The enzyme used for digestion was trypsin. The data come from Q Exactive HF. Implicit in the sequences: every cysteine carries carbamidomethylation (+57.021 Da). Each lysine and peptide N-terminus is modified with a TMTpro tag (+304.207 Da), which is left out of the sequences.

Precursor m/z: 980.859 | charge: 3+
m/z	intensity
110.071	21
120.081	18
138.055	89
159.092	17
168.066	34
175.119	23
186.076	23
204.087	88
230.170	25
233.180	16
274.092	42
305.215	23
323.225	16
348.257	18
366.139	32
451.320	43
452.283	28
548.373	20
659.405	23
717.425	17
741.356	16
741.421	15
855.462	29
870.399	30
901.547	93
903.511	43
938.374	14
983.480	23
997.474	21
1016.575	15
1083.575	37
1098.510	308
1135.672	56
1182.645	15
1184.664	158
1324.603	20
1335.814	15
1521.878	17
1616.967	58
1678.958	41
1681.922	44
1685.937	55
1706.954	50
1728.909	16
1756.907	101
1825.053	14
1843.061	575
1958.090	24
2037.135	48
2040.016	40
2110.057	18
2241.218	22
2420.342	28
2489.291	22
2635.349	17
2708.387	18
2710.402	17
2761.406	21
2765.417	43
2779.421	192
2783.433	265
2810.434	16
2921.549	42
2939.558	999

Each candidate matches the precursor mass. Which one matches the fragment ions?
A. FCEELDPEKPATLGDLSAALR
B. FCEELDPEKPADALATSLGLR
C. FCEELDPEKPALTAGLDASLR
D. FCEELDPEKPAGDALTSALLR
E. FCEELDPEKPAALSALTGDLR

Candidate B, FCEELDPEKPADALATSLGLR. The number of matched b and y ions is 14 for A, 17 for B, 14 for C, 14 for D and 14 for E.

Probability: 0.99
What each peak is: 120.08: immonium F | 175.12: y1 | 305.22: cleaved tag | 452.28: b1 | 659.41: PEK internal | 717.43: y7 | 741.36: b3 | 870.40: b4 | 901.55: y9 | 983.48: b5 | 1016.58: y10 | 1098.51: b6 | 1184.66: y12 | 1324.60: b8 | 1616.97: y13 | 1728.91: a9 | 1756.91: b9 | 1825.05: y15-H2O | 1843.06: y15 | 1958.09: y16 | 2040.02: b12 | 2489.29: y20 | 2635.35: b19-H2O